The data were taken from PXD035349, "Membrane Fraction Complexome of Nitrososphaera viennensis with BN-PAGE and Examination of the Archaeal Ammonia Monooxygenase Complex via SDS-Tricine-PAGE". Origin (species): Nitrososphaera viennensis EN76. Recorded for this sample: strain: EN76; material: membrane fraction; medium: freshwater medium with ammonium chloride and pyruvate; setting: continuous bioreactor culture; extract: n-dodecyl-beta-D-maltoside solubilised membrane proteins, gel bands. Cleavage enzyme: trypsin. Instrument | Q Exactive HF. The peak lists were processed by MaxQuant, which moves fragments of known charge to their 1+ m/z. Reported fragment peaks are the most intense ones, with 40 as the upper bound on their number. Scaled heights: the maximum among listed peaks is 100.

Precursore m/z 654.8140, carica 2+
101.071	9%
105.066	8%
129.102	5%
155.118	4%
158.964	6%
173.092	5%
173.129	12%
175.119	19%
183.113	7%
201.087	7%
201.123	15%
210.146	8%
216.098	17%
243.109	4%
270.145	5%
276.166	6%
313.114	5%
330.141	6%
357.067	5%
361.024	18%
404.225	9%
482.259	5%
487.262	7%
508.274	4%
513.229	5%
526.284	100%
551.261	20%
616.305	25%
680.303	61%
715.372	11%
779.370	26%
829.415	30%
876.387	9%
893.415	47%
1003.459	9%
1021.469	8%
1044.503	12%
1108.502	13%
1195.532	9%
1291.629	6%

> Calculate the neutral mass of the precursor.
The m/z less the proton mass (1.00728), all multiplied by 2, is 1307.613 Da.

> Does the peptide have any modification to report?
Yes, the following: oxidation on M8.

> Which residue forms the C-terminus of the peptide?
R, that is, arginine.

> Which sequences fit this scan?
LSSQNVEM(+15.99)QTR
Est. probability: 99%

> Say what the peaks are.
680.303 = y5; 893.415 = y7; 829.415 = y7-CH4SO; 779.370 = y6; 616.305 = y5-CH4SO; 551.261 = y4; 175.119 = y1; 216.098 = int(SQ); 201.123 = b2; 1108.502 = y9; 1044.503 = y9-CH4SO; 173.129 = a2; 715.372 = y6-CH4SO; 404.225 = y3; 1003.459 = y8-H2O; 1195.532 = y10; 101.071 = imm(Q); 876.387 = y7-NH3; 1021.469 = y8; 183.113 = b2-H2O; 487.262 = y4-CH4SO; 276.166 = y2; 330.141 = int(SQN); 513.229 = b5-NH3; 270.145 = b3-H2O; 243.109 = int(QN)